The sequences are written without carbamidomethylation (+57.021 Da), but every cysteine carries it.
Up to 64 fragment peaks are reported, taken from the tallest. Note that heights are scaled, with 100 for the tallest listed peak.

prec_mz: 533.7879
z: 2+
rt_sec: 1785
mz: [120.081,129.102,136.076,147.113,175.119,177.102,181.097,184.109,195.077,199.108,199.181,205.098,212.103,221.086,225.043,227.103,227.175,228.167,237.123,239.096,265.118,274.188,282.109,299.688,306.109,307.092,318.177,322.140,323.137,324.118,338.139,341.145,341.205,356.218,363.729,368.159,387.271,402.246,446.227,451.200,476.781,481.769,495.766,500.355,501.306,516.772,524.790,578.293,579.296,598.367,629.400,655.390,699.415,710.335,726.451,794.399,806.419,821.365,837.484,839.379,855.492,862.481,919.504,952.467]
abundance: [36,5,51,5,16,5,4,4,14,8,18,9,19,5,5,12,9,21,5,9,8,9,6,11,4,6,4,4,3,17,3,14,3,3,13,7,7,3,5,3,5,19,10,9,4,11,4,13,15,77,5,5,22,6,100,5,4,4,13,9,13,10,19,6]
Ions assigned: y1 +R = 175.119; y2 +V = 274.188; y3 +Q = 402.246; y5 +PV = 598.367; y5(2+) = 299.688; y6 +T = 699.415; y7 +Y = 862.481; y8 +G = 919.504; b2 +FG = 205.098; b3 +Y = 368.159; y6-18(2+) = 341.205; b4-18 = 451.200; a2 = 177.102; internal GYT = 322.140; F immonium = 120.081; Y immonium = 136.076
Interpretation: FGYTPVQVR
Probability: 99%
Modifications: none
Chemical formula: C50H75N13O13
Theoretical neutral mass: 1065.5607 Da
Matched intensity: 36%
Cleavages seen: 7 of 8
Residues the ladder does not order: P5-V6
Another precursor seems to contribute: NPEPELLVR/2 at m/z 533.80, with b2 = 212.103; b3 = 341.145; y3 = 387.271; y4 = 500.355; y5 = 629.400; y6 = 726.451; y7 = 855.492

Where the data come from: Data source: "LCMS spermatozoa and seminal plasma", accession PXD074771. Taxonomy: Equus caballus. Paired proteomic comparison of seminal plasma and spermatozoa fractions obtained from the same ejaculates of adult stallions. The aim is to compare abundance-based functional specialization between the two semen compartments. The sample: material: spermatozoa (semen pellet). For digestion, trypsin was used. The instrument was Q Exactive HF, and the fragmentation method was HCD.